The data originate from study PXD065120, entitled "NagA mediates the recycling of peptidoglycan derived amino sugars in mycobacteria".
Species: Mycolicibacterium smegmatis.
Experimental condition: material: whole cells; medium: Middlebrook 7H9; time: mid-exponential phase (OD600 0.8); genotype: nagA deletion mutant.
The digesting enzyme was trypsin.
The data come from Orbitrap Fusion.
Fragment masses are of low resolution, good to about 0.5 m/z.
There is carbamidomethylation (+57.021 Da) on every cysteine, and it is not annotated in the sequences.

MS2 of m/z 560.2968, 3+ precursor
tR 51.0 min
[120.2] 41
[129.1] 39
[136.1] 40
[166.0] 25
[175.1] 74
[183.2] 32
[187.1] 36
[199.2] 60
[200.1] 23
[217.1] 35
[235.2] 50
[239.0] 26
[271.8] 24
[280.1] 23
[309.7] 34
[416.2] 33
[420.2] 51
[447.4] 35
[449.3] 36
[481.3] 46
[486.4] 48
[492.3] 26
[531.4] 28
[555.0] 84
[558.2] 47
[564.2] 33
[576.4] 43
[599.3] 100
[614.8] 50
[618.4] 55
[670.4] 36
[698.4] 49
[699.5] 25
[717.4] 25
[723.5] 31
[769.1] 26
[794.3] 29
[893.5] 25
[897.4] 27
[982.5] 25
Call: RISELVEEFESGKR
ID confidence: 0.99
Mods: none
Molecular formula: C72H119N21O25
Calculated mass: 1677.8686 Da
Precursor mass error: -0.0 ppm
Share of listed intensity explained: 31%
Backbone bonds with an ion: 7 of 13
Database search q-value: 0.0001
Protein match: Leucine--tRNA ligase (leuS, A0R7H5)
Residues: 187-200
Taxon: Mycolicibacterium smegmatis
What each peak is:
120.2: imm(F)
129.1: a1
175.1: y1
447.4: y4
486.4: b4
576.4: y5
599.3: b5
698.4: b6
699.5: b6 M+1
723.5: y6